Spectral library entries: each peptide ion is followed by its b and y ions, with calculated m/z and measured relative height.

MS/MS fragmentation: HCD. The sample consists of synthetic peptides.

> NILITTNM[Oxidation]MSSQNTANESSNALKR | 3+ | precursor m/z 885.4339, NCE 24
175.119 58 y1
228.134 370 b2
303.214 9 y2
341.218 453 b3
454.302 103 b4
487.335 9 y4
509.767 16 y9²⁺
545.286 12 y10²⁺
555.350 26 b5
595.810 10 y11²⁺
652.831 14 y12²⁺
760.377 23 y14²⁺
775.442 27 y7
803.893 66 y15²⁺
869.413 74 y16²⁺
904.485 16 y8
917.476 12 b8
942.931 82 y17²⁺
999.952 184 y18²⁺
1048.517 8 b9
1050.476 260 y19²⁺
1089.565 10 y10
1101.000 999 y20²⁺
1157.542 625 y21²⁺
1190.612 14 y11
1214.084 536 y22²⁺
1304.655 10 y12
1432.714 8 y13
1519.746 9 y14

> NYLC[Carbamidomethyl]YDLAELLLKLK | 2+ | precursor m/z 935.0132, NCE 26
147.113 89 y1
260.197 215 y2
278.114 799 b2
388.292 240 y3
391.198 910 b3
501.376 217 y4
551.228 211 b4
614.460 133 y5
714.292 66 b5
727.544 156 y6
739.918 370 y12²⁺
796.460 999 y13²⁺
829.319 94 b6
856.587 204 y7
877.992 294 y14²⁺
927.624 351 y8
942.403 70 b7
1013.440 55 b8
1040.708 302 y9
1142.482 63 b9
1155.735 491 y10
1255.566 72 b10
1318.798 599 y11
1368.650 93 b11
1478.829 705 y12
1481.734 19 b12
1591.913 237 y13

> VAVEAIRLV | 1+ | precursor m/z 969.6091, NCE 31
171.113 100 b2
270.181 116 b3
387.271 117 y3
399.224 210 b4
470.261 603 b5
500.355 48 y4
571.393 680 y5
583.345 195 b6
739.446 753 b7
852.530 264 b8
870.541 999 y8